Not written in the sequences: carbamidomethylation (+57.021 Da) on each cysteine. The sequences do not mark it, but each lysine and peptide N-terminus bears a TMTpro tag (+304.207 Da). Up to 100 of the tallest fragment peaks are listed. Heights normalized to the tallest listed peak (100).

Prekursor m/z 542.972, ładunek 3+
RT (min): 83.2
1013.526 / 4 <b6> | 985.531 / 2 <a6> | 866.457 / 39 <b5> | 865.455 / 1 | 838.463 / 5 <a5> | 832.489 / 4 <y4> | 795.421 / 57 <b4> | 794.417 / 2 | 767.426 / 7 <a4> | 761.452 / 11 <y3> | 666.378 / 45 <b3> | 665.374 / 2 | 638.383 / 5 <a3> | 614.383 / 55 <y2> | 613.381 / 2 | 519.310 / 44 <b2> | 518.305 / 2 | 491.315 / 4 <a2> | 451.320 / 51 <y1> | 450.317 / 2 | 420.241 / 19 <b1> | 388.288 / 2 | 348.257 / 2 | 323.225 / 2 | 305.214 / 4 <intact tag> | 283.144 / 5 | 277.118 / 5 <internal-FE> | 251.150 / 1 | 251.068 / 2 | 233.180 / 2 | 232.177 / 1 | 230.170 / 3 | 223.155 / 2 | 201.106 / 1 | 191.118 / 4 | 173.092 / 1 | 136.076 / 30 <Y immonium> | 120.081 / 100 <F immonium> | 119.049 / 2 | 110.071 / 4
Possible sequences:
1. DVFEAFYK	0.99
Intensity explained: 91%; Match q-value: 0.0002; Observed mass: 1625.894 Da; Stretches of unproven order: none

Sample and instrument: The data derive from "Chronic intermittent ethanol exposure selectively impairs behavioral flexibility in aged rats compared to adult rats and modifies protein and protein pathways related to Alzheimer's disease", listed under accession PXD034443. The origin of the sample is Rattus norvegicus. Experimental condition: material: hippocampus; time: aged (70 weeks old at start); tmt mix: ethanol gavage and water gavage rats; fraction: 8. For digestion, trypsin was used. MS/MS acquired on Q Exactive HF.